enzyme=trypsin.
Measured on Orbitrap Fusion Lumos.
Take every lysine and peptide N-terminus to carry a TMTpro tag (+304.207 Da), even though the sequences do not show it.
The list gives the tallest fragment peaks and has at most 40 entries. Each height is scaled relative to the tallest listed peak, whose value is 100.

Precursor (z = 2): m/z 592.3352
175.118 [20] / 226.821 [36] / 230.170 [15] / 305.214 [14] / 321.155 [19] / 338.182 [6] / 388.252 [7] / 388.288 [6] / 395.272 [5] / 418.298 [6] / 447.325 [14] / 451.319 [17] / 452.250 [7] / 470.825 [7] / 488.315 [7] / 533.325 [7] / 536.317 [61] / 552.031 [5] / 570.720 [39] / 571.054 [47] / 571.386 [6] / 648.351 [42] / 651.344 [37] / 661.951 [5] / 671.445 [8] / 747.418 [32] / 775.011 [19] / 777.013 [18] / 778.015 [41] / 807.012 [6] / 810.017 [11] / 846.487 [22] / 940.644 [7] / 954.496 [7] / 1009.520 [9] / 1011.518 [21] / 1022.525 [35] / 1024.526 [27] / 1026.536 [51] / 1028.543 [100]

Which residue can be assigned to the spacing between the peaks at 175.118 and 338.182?
Between the peaks lies a gap of 163.064, matching tyrosine (Y), for which the residue mass is 163.063.

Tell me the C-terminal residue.
Arginine [R].

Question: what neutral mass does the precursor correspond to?
M = (m/z − 1.00728) × 2 = 1182.656 Da.

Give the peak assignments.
{"175.118": "y1", "305.214": "cleaved tag", "321.155": "y2-NH3", "338.182": "y2", "418.298": "b1", "533.325": "b2", "536.317": "y4", "648.351": "b3", "651.344": "y5", "747.418": "b4", "846.487": "b5"}

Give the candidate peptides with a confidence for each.
LDN[+0.9840]VVYR [firm, 99%]

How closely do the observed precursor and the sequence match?
m/z (calc) = 592.3357; error = -0.9 ppm.

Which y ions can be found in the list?
y1, y2, y4 and y5.

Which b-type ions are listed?
b1, b2, b3, b4 and b5.